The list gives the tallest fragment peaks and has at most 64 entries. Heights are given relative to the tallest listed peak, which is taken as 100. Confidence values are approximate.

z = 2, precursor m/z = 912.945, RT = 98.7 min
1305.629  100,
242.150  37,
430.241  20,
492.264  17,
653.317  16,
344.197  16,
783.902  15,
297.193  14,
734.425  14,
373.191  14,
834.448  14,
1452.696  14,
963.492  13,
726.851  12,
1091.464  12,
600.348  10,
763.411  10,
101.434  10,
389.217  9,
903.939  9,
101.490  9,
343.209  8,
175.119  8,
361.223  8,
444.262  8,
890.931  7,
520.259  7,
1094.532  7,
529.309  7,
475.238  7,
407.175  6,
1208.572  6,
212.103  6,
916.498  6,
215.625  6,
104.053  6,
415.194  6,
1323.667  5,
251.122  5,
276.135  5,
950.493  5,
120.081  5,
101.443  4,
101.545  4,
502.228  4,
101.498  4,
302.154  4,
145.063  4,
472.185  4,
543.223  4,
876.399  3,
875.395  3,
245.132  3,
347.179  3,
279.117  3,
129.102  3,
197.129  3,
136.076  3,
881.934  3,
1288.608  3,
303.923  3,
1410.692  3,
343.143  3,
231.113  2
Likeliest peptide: AGLMFPNMEAYAVSPAR
ID confidence: firm
PTMs: none
Chemical formula: C81H125N21O23S2
Monoisotopic mass: 1823.8699 Da
Explained intensity: 64%
Backbone bonds with an ion: 13 of 16
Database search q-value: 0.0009
Source protein: Alpha-N-acetylgalactosaminide alpha-2,6-sialyltransferase 6 (St6galnac6, Q9JM95)
Measured neutral mass: 1823.875 Da
Stretches of unproven order: A1-L3, P15-A16
Peak assignments:
175.12	y1
343.21	y3
430.24	y4
529.31	y5
600.35	y6
763.41	y7
834.45	y8
963.49	y9
1094.53	y10
1208.57	y11
1305.63	y12
653.32	y12++
1452.70	y13
726.85	y13++
242.15	b3
373.19	b4
520.26	b5
1288.61	y12-NH3
492.26	a5
903.94	precursor-H2O++
212.10	int(PN)
245.13	int(LM)
251.12	int(MF-CO)
279.12	int(MF)
302.15	int(GLM)
343.14	int(PNM)
472.19	int(PNME)
543.22	int(PNMEA)
104.05	immonium M
120.08	immonium F
136.08	immonium Y

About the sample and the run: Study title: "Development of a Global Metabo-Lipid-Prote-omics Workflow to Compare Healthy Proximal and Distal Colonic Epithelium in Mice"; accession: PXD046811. Source species: Mus musculus. Sample conditions: genotype: wild type; health: healthy. Digest: trypsin. Spectra were recorded on Q Exactive HF-X using HCD fragmentation.